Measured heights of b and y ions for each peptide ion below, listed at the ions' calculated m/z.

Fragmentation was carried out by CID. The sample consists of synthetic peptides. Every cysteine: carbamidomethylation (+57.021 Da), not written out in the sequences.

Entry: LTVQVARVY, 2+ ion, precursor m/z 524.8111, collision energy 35
* 182.08[31%] <y1+>
* 215.14[17%] <b2+>
* 281.15[39%] <y2+>
* 314.21[4%] <b3+>
* 368.21[4%] <y6++>
* 384.74[62%] <b7++>
* 417.75[73%] <y7++>
* 434.27[61%] <b8++>
* 437.25[43%] <y3+>
* 442.27[23%] <b4+>
* 468.27[2%] <y8++>
* 508.29[100%] <y4+>
* 541.33[26%] <b5+>
* 607.36[70%] <y5+>
* 612.37[18%] <b6+>
* 735.41[71%] <y6+>
* 768.47[84%] <b7+>
* 834.48[47%] <y7+>
* 867.54[95%] <b8+>
* 935.53[6%] <y8+>

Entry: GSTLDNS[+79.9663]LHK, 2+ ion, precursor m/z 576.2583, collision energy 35
* 246.11[14%] <b3+>
* 284.17[23%] <y2+>
* 339.65[2%] <y5++>
* 359.19[21%] <b4+>
* 397.26[20%] <y3+>
* 453.71[61%] <y7++>
* 474.22[49%] <b5+>
* 503.21[8%] <b9++>
* 504.23[93%] <y8++>
* 547.75[18%] <y9++>
* 564.25[25%] <y4+>
* 588.26[10%] <b6+>
* 678.30[62%] <y5+>
* 755.26[2%] <b7+>
* 793.32[100%] <y6+>
* 868.34[2%] <b8+>
* 906.41[53%] <y7+>
* 1005.40[37%] <b9+>
* 1007.46[6%] <y8+>

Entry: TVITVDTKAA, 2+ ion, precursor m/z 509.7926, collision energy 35
* 161.09[6%] <y2+>
* 201.12[39%] <b2+>
* 289.19[6%] <y3+>
* 302.67[1%] <y6++>
* 314.21[17%] <b3+>
* 390.23[19%] <y4+>
* 409.73[33%] <y8++>
* 415.26[13%] <b4+>
* 429.75[22%] <b8++>
* 459.27[3%] <y9++>
* 465.27[66%] <b9++>
* 514.32[2%] <b5+>
* 604.33[25%] <y6+>
* 629.35[7%] <b6+>
* 705.38[76%] <y7+>
* 730.40[9%] <b7+>
* 818.46[100%] <y8+>
* 858.49[37%] <b8+>
* 929.53[22%] <b9+>